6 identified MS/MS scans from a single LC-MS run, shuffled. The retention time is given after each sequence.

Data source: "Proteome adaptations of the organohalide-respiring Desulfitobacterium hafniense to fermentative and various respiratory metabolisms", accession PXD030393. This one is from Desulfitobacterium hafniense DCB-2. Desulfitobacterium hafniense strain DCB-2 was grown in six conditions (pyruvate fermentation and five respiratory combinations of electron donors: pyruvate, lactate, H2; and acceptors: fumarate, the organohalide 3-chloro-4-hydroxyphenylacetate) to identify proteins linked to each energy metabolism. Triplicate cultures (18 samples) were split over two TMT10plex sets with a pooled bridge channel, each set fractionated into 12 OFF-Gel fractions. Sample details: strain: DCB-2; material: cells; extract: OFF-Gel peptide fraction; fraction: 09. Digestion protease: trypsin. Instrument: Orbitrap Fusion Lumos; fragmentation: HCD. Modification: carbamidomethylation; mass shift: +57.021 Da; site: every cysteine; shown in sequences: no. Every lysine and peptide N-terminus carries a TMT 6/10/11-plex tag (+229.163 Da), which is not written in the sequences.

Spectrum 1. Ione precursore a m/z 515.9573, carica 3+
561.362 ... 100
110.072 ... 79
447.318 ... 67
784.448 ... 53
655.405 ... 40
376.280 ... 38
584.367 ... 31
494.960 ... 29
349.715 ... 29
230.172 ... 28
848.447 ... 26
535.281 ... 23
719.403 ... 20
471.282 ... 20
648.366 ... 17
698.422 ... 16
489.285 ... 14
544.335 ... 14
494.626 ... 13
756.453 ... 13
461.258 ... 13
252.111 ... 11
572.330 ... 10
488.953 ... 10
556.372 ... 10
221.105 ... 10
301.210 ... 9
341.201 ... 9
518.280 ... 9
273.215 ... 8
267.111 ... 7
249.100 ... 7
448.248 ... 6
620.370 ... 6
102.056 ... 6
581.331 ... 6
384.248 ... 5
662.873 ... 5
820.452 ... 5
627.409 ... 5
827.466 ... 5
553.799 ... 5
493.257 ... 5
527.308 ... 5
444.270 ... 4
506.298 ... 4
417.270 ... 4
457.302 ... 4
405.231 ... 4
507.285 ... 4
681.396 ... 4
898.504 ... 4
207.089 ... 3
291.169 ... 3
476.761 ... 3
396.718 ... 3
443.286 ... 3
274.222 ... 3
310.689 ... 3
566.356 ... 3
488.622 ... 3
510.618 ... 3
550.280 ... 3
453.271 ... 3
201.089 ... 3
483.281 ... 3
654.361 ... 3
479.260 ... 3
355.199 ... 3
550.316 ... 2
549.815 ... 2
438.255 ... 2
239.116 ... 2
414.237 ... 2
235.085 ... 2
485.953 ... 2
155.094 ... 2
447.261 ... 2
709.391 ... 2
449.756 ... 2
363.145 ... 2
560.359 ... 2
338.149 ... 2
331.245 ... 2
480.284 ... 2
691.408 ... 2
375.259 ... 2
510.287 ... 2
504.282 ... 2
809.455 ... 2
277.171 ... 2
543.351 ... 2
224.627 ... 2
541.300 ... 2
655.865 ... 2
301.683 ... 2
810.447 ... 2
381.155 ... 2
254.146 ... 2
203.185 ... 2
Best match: AM[Oxidation]SLAEHNAK
How sure: confident, 99%
Not ruled out: n/a
Peak identities:
- imm E, 102.056
- imm H, 110.072
- internal AE, 201.089
- whole tag, 230.172
- internal EH-CO, 239.116
- internal EH-H2O, 249.100
- internal HN, 252.111
- internal EH, 267.111
- a1, 273.215
- b1, 301.210
- internal AEH, 338.149
- y4-NH3++, 341.201
- y4++, 349.715
- internal EHN-H2O, 363.145
- y1, 376.280
- internal EHN, 381.155
- b2-CH4SO, 384.248
- y5-H2O++, 405.231
- y5++, 414.237
- y2, 447.318
- b2, 448.248
- y6++, 449.756
- b3-CH4SO, 471.282
- b7++, 493.257
- prec-CH4SO+++, 494.626
- y7++, 506.298
- a3, 507.285
- prec-NH3+++, 510.287
- prec-NH3+++ iso1, 510.618
- b3, 535.281
- y8-NH3++, 541.300
- y3-H2O, 543.351
- y3-NH3, 544.335
- y8++, 549.815
- b8++, 550.280
- y8++ iso1, 550.316
- y3, 561.362
- b4-CH4SO, 584.367
- a4, 620.370
- b4, 648.366
- b5-CH4SO, 655.405
- y4-NH3, 681.396
- a5, 691.408
- y4, 698.422
- b5, 719.403
- b6-CH4SO, 784.448
- y5-H2O, 809.455
- y5-NH3, 810.447
- a6, 820.452
- y5, 827.466
- b6, 848.447
- y6, 898.504
Eluted at 52.3 min

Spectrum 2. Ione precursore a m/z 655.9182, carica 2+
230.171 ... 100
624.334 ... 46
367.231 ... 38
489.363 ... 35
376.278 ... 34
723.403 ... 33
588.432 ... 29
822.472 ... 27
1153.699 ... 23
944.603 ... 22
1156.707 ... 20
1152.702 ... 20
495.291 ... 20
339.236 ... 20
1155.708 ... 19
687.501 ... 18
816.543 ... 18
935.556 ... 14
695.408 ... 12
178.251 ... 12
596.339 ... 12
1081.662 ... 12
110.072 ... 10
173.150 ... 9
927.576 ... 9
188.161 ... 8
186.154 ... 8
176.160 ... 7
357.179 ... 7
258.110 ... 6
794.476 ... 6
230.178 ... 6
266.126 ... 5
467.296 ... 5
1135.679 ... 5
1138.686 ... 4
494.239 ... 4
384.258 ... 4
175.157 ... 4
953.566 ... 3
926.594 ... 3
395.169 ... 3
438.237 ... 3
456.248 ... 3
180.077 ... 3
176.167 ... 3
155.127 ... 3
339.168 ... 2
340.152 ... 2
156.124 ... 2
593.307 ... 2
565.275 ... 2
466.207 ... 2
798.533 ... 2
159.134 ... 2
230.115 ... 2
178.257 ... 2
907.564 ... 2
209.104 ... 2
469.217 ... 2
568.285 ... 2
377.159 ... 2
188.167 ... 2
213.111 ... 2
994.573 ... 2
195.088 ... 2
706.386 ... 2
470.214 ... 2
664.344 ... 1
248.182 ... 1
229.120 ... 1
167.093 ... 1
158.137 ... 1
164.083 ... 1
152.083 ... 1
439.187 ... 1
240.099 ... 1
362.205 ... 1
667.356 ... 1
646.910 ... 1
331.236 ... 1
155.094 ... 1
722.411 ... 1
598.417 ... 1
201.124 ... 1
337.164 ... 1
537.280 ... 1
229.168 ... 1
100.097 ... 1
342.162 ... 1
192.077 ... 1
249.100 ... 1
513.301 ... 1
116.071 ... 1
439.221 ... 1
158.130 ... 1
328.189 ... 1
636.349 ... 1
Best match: HQEVVLK
How sure: confident, 99%
Not ruled out: n/a
Peak identities:
- imm H, 110.072
- internal EV-CO, 201.124
- internal EV, 229.120
- internal QE-CO, 230.115
- whole tag, 230.171
- internal QE-H2O, 240.099
- internal QE, 258.110
- internal EVV, 328.189
- internal QEV-H2O, 339.168
- a1, 339.236
- internal QEV, 357.179
- b4++, 362.205
- b1, 367.231
- y1, 376.278
- internal QEVV, 456.248
- a2, 467.296
- y2, 489.363
- b2, 495.291
- y3, 588.432
- a3, 596.339
- b3, 624.334
- prec-H2O++, 646.910
- y4, 687.501
- a4, 695.408
- b4, 723.403
- a5, 794.476
- y5-H2O, 798.533
- y5, 816.543
- b5, 822.472
- a6, 907.564
- y6-H2O, 926.594
- y6-NH3, 927.576
- b6, 935.556
- y6, 944.603
Eluted at 60.8 min

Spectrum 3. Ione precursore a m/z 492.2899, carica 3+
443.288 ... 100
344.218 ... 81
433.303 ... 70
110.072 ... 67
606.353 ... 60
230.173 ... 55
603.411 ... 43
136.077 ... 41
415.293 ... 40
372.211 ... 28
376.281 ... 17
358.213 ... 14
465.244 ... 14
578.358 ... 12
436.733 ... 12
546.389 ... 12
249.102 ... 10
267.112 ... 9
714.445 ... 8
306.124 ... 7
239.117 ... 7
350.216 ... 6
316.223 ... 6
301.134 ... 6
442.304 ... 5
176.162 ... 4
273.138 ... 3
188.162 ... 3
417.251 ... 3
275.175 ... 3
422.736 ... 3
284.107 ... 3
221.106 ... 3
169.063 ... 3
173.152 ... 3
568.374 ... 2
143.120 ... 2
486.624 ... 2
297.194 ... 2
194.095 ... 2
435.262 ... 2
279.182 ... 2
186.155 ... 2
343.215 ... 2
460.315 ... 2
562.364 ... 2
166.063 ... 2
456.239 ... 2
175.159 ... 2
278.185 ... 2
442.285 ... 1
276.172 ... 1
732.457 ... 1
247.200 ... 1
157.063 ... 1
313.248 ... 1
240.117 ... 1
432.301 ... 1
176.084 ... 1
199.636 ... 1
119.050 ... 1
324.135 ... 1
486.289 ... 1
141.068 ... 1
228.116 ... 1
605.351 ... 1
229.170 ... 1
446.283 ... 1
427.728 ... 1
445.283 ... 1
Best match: NVYHEGLGK
How sure: confident, 99%
Not ruled out: n/a
Peak identities:
- imm H, 110.072
- imm Y, 136.077
- whole tag, 230.173
- internal HE-CO, 239.117
- internal HE-H2O, 249.102
- internal HE, 267.112
- internal YH-CO, 273.138
- internal YH, 301.134
- internal HEG-H2O, 306.124
- a1, 316.223
- internal HEG, 324.135
- b1, 344.218
- b4++, 372.211
- y1, 376.281
- a2, 415.293
- b5-H2O++, 427.728
- y2, 433.303
- y6++, 435.262
- b5++, 436.733
- b2, 443.288
- b6-H2O++, 456.239
- b6++, 465.244
- prec-H2O+++, 486.289
- prec-H2O+++ iso1, 486.624
- y3, 546.389
- a3, 578.358
- y4, 603.411
- b3, 606.353
- y5-H2O, 714.445
- y5, 732.457
Eluted at 62.0 min

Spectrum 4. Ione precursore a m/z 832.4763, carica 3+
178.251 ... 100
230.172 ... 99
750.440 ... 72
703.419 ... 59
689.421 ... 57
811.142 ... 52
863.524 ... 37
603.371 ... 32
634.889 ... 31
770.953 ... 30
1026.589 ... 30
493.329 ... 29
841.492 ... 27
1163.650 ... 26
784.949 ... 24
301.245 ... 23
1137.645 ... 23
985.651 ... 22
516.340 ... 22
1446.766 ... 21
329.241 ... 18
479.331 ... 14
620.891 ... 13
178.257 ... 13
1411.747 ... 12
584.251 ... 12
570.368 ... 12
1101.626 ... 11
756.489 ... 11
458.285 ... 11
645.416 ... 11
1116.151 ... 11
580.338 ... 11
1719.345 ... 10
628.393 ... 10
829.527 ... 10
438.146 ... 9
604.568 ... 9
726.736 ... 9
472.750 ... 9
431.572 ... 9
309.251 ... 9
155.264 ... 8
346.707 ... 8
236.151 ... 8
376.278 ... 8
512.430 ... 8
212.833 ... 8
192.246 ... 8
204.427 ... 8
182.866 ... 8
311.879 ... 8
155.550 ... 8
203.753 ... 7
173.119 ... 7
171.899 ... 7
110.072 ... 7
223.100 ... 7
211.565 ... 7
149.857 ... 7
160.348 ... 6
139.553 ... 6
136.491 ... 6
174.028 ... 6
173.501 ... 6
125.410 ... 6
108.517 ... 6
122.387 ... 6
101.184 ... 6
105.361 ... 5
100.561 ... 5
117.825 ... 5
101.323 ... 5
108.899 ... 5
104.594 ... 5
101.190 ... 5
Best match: VEGLKPGEHYIFSGM[Oxidation]K
How sure: confident, 99%
Not ruled out: n/a
Peak identities:
- imm H, 110.072
- whole tag, 230.172
- a1, 301.245
- b1, 329.241
- y1, 376.278
- b2, 458.285
- b5++, 493.329
- y3-CH4SO, 516.340
- b7++, 570.368
- y3, 580.338
- internal PGEHY, 584.251
- y4-CH4SO, 603.371
- b4, 628.393
- b8++, 634.889
- b9++, 703.419
- y5-CH4SO, 750.440
- b10++, 784.949
- prec-CH4SO+++, 811.142
- b11++, 841.492
- y6-CH4SO, 863.524
- b5, 985.651
- y7-CH4SO, 1026.589
- y8-CH4SO, 1163.650
- y11-CH4SO, 1446.766
Eluted at 82.6 min

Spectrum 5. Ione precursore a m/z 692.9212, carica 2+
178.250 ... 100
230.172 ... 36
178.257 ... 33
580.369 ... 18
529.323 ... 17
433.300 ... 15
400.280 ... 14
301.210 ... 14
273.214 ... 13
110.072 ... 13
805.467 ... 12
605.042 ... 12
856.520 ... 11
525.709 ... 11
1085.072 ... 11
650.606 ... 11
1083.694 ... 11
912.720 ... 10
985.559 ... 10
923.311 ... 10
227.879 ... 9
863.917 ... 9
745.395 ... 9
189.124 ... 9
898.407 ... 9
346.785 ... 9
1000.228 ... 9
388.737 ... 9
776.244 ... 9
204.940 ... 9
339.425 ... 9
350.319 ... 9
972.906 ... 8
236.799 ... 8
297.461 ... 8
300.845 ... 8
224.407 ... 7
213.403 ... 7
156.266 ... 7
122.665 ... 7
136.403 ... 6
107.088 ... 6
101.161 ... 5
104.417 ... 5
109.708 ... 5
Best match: AVEYLFGK
How sure: confident, 99%
Not ruled out: n/a
Peak identities:
- whole tag, 230.172
- a1, 273.214
- b1, 301.210
- b2, 400.280
- y2, 433.300
- b3, 529.323
- y3, 580.369
- b5, 805.467
- y5, 856.520
- y6, 985.559
Eluted at 100.5 min

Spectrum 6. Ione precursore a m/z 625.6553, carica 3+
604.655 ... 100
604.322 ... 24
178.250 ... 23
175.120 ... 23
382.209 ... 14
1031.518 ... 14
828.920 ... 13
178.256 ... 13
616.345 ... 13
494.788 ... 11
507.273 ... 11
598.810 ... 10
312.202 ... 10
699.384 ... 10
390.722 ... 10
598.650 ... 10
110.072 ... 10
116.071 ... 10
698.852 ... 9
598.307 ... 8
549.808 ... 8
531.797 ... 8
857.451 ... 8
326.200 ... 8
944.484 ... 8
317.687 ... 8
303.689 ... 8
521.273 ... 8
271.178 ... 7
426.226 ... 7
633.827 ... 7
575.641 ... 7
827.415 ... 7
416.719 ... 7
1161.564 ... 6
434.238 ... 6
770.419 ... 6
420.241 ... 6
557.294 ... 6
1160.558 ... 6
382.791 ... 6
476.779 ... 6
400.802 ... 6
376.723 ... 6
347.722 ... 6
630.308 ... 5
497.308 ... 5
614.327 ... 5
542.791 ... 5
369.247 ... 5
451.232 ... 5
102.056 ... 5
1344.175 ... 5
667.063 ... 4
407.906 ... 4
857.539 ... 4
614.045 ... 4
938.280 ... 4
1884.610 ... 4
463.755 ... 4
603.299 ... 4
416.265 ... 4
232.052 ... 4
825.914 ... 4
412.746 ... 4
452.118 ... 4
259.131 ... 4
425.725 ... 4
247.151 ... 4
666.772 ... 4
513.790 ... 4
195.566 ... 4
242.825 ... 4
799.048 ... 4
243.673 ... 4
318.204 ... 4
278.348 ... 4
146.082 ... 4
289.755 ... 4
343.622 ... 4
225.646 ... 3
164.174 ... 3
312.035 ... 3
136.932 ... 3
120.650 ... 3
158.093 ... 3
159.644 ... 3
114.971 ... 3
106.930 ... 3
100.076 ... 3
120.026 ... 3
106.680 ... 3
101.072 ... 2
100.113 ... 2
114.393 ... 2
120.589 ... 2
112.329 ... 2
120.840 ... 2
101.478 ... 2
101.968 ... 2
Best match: RQHESSSAM[Oxidation]AEQLR
How sure: confident, 99%
Not ruled out: n/a
Peak identities:
- imm Q, 101.072
- imm E, 102.056
- imm H, 110.072
- y1-NH3, 158.093
- y1, 175.120
- y2-NH3, 271.178
- b3-NH3++, 317.687
- b3++, 326.200
- b4-NH3++, 382.209
- b4++, 390.722
- y3, 416.265
- b5-NH3++, 425.725
- b5++, 434.238
- b2-NH3, 497.308
- b7++, 521.273
- prec-CH4SO+++, 604.322
- y5, 616.345
- b9++, 630.308
- y6-CH4SO, 699.384
- y7-CH4SO, 770.419
- y8-CH4SO, 857.451
- y9-CH4SO, 944.484
- y10-CH4SO, 1031.518
- y11-CH4SO, 1160.558
- y11-CH4SO iso1, 1161.564
Eluted at 37.4 min